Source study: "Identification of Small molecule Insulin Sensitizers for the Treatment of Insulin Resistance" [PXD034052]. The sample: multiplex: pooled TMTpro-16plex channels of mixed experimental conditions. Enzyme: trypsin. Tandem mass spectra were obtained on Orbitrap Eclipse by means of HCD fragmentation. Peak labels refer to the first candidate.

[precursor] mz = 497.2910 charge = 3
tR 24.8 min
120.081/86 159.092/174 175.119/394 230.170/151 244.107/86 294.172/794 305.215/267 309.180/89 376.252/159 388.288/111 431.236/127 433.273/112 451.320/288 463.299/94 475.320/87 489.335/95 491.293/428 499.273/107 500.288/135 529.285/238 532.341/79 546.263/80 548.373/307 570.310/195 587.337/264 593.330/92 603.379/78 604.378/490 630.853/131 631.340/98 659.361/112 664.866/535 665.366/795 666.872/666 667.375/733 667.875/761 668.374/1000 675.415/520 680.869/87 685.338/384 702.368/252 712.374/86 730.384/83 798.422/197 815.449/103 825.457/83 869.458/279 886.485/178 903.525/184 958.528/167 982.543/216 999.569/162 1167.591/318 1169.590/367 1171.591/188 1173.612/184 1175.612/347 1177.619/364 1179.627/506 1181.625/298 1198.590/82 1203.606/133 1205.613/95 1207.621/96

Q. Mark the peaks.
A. y(5)²⁺ at 294.17 | b(3) at 675.42 | b(2) at 604.38 | b(1) at 491.29 | y(1) at 175.12 | y(6)-NH3 at 685.34 | y(8)-NH3 at 869.46 | tag ion at 305.22 | y(5) at 587.34 | y(6) at 702.37 | y(9)-NH3 at 982.54 | y(7)-NH3 at 798.42 | y(5)-NH3 at 570.31 | b(5) at 903.53 | y(8) at 886.49 | imm. W at 159.09 | y(9) at 999.57 | y(9)²⁺ at 500.29 | y(4)-NH3 at 499.27 | y(7) at 815.45 | a(1) at 463.30

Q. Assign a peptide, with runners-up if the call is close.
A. [+304.2071]-WLAIDANARR, 0.99

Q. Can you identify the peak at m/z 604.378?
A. The peak at m/z 604.378 is assigned to b(2), which represents the first 2 residues (WL), charge 1+.

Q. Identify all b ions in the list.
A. b1, b2, b3 and b5.

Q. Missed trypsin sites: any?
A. 1: after R9.